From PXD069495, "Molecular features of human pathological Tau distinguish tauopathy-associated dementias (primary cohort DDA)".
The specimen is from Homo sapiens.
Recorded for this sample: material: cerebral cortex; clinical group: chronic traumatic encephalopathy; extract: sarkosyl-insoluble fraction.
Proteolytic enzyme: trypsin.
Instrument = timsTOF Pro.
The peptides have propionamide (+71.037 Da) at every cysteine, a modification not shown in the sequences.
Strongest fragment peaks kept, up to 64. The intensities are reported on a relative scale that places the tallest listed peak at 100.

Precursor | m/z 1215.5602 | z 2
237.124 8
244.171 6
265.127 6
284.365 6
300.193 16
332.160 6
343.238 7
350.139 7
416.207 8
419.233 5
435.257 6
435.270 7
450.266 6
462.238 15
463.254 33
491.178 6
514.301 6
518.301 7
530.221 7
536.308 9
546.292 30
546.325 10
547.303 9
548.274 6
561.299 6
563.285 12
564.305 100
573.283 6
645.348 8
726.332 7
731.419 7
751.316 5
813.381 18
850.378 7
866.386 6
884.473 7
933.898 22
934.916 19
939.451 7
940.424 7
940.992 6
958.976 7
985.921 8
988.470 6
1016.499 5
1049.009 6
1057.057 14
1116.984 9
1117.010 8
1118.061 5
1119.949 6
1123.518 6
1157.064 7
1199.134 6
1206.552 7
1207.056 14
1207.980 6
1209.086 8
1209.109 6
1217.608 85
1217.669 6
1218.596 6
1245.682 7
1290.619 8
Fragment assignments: 462.24 = y3 | 563.29 = y4 | 813.38 = y6 | 933.90 = y15²⁺ | 300.19 = b3 | 463.25 = b4 | 564.31 = b5 | 939.45 = b8 | 546.29 = b5-H2O | 536.31 = a5 | 1206.55 = p-H2O²⁺ | 1207.06 = p-NH3²⁺ | 350.14 = int DSF | 491.18 = int PDYD
Candidates, best first:
1. SLVYTPDYDSFTLDSYTW[Dioxidation]PK (confidence 30%)